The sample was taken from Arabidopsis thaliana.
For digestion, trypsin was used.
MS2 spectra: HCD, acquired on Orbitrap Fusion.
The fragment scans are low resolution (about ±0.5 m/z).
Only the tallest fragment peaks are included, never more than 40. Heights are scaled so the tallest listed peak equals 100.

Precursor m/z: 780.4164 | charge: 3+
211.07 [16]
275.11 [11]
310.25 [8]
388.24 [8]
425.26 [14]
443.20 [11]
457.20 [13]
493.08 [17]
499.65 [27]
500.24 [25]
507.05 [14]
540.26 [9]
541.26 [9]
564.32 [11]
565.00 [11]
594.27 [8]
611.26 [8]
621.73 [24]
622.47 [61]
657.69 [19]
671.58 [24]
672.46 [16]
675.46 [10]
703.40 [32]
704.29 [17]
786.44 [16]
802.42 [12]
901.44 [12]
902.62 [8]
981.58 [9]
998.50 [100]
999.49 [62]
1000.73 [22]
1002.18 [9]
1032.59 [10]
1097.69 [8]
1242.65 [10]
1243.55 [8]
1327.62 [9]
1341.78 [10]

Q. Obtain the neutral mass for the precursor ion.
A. That works out to 2338.227 Da: (m/z − 1.00728) × 3.

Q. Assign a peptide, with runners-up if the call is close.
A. GRDFKVPLVDDVPDNGNLIGAK
Confidence: 99%

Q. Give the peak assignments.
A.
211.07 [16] ?
275.11 [11] y3
310.25 [8] ?
388.24 [8] y4
425.26 [14] ?
443.20 [11] ?
457.20 [13] b8++
493.08 [17] ?
499.65 [27] ?
500.24 [25] y10++
507.05 [14] b9++
540.26 [9] y11-H2O++
541.26 [9] ?
564.32 [11] b10++
565.00 [11] ?
594.27 [8] ?
611.26 [8] ?
621.73 [24] b11++
622.47 [61] ?
657.69 [19] ?
671.58 [24] b12++
672.46 [16] ?
675.46 [10] ?
703.40 [32] b6
704.29 [17] b6 isotope
786.44 [16] y8
802.42 [12] ?
901.44 [12] y9
902.62 [8] y9 isotope
981.58 [9] y10-NH3
998.50 [100] y10
999.49 [62] y10 isotope
1000.73 [22] ?
1002.18 [9] ?
1032.59 [10] ?
1097.69 [8] y11
1242.65 [10] b11
1243.55 [8] b11 isotope
1327.62 [9] y13
1341.78 [10] b12

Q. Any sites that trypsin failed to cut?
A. 2 altogether: after R2 and K5.

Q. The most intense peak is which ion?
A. mz=998.50; ion=y10; description=the last 10 residues (PDNGNLIGAK), charge 1+